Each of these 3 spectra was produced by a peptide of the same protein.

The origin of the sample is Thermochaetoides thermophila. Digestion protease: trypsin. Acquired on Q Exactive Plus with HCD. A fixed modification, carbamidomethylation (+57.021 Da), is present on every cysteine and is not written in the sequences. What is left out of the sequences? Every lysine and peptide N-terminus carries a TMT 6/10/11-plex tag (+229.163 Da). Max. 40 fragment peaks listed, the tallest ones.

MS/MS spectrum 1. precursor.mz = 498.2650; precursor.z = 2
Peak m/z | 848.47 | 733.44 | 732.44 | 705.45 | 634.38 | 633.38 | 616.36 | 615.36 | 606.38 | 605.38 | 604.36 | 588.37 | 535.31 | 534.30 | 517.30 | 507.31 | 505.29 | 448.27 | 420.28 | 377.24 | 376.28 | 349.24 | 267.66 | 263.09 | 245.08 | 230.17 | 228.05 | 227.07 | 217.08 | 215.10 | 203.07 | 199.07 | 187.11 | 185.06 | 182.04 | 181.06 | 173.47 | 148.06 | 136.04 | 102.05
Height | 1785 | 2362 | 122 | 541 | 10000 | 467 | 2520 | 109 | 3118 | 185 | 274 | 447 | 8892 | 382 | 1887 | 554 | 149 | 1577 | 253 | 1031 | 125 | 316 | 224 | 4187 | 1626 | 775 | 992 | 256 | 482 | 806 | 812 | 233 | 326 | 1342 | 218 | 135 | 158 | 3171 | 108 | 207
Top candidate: FASVVDE
Probability correct: 0.99
Ion assignments: y1 (148.06), y2 (263.09), b1 (377.24), b2 (448.27), b3 (535.31), b4 (634.38), b5 (733.44), b6 (848.47), y2-H2O (245.08), b3-H2O (517.30), b4-H2O (616.36), a1 (349.24), a2 (420.28), a3 (507.31), a4 (606.38), a5 (705.45), int. SV (187.11), int. VD (215.10), immonium E (102.05), whole tag (230.17)

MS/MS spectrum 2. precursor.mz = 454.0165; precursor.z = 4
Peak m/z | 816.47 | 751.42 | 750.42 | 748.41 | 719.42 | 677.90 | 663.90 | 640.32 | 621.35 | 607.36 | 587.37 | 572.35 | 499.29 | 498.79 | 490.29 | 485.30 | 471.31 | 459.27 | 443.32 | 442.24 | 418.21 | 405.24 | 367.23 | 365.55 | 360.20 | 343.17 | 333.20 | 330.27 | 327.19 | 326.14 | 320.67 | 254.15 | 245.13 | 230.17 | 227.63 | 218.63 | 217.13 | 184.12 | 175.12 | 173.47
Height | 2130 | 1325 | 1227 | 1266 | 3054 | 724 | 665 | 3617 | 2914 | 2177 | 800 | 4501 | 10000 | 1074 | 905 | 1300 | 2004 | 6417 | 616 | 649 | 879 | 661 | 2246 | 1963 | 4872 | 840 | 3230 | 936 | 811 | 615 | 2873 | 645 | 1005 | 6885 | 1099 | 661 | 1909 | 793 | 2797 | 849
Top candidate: HSADKPFLVGQR
Probability correct: 0.99
Ion assignments: y1 (175.12), y3 (360.20), y4 (459.27), y5 (572.35), y6 (719.42), y7 (816.47), y8++ (587.37), b1 (367.23), b1++ (184.12), b2++ (227.63), b4 (640.32), b4++ (320.67), b5++ (499.29), b5+++ (333.20), b6+++ (365.55), b7++ (621.35), b8++ (677.90), y3-NH3 (343.17), y4-NH3 (442.24), b2-H2O++ (218.63), b3-H2O++ (254.15), b5-H2O++ (490.29), int. PF-CO (217.13), int. PF (245.13), whole tag (230.17)

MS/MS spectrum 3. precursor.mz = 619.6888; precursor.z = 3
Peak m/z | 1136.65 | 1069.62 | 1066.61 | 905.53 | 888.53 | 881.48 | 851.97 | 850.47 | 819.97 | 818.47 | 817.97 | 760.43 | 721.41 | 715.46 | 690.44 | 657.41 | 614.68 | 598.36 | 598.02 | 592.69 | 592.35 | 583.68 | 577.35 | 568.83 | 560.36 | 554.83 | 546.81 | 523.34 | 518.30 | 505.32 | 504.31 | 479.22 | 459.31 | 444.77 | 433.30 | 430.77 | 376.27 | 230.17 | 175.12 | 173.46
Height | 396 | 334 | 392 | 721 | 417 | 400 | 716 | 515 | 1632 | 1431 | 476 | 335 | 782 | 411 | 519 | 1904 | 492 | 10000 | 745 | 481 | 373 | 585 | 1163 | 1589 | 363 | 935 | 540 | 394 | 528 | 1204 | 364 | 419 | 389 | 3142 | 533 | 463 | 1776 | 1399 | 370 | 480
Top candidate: KWDFTPTM[+15.9949]K
Probability correct: 0.99
Ion assignments: y1 (376.27), y4 (721.41), b3 (888.53), b3++ (444.77), b4++ (518.30), b5 (1136.65), b5++ (568.83), y2-CH4SO (459.31), y3-CH4SO (560.36), y4-CH4SO (657.41), y6-CH4SO (905.53), p-CH4SO+++ (598.36), whole tag (230.17)

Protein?
V-type proton ATPase catalytic subunit A (CTHT_0027860, G0S792, Chaetomium thermophilum).

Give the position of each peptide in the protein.
KWDFTPTMK (331-339), HSADKPFLVGQR (419-430), FASVVDE (803-809).

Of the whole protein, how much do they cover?
Coverage 3% (28/809 residues).